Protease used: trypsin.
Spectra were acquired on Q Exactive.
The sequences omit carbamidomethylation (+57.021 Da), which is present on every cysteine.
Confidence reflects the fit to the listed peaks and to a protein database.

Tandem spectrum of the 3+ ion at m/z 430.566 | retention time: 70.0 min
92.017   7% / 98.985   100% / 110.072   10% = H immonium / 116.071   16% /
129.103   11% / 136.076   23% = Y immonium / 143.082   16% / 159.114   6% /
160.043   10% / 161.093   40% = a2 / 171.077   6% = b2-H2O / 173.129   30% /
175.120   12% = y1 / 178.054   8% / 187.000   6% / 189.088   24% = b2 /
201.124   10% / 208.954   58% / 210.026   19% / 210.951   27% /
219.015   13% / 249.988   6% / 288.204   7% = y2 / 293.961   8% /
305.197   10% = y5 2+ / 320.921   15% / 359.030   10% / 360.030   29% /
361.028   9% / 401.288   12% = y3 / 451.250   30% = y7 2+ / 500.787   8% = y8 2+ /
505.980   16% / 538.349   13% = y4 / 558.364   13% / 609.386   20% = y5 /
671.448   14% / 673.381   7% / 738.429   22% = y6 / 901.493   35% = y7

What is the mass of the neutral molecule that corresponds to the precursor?
M = (m/z − 1.00728) × 3 = 1288.676 Da.

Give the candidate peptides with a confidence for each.
TSTVYEAHILR - secure

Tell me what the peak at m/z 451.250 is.
The ion observed at m/z 451.250 is y7 2+. It represents the last 7 residues (YEAHILR), charge 2+.

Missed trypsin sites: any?
It has none.